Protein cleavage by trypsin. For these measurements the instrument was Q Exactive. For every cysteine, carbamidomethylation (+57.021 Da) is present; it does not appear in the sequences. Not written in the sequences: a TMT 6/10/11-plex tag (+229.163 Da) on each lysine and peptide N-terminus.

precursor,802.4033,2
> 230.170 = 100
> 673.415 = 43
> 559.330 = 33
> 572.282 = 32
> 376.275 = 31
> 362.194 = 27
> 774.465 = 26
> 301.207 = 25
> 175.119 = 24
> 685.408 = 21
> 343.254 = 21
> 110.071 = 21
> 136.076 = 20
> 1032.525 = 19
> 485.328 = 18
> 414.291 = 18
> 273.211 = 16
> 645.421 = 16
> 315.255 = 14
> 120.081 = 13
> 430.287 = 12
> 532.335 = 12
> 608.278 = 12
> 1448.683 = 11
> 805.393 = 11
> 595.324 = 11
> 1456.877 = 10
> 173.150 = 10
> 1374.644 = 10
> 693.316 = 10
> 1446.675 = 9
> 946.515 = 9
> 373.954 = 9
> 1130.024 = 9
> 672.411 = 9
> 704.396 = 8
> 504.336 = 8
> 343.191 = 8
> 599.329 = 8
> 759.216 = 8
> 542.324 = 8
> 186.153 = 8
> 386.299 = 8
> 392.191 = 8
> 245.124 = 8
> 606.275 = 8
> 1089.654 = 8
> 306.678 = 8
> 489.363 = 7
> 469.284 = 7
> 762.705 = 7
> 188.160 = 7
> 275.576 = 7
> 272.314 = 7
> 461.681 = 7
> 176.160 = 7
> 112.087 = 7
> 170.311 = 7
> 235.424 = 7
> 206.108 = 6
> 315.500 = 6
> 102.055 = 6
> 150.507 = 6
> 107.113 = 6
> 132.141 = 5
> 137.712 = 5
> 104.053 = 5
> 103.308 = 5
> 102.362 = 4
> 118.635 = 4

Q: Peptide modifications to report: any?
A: None to report.

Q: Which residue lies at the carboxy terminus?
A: Arginine, written R.

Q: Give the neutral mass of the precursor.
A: 1602.792 Da = 2 × (m/z − 1.00728).

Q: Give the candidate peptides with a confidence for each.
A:
- ALAAEMTDYFSR, 99%

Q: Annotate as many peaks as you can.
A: 230.17 [cleaved tag] | 572.28 [y4] | 301.21 [b1] | 175.12 [y1] | 685.41 [b5] | 136.08 [Y immonium] | 1032.53 [b8] | 485.33 [b3] | 414.29 [b2] | 273.21 [a1] | 120.08 [F immonium] | 386.30 [a2] | 392.19 [y3-NH3] | 245.12 [y2-NH3] | 112.09 [R-NH3 immonium] | 102.06 [E immonium] | 104.05 [M immonium]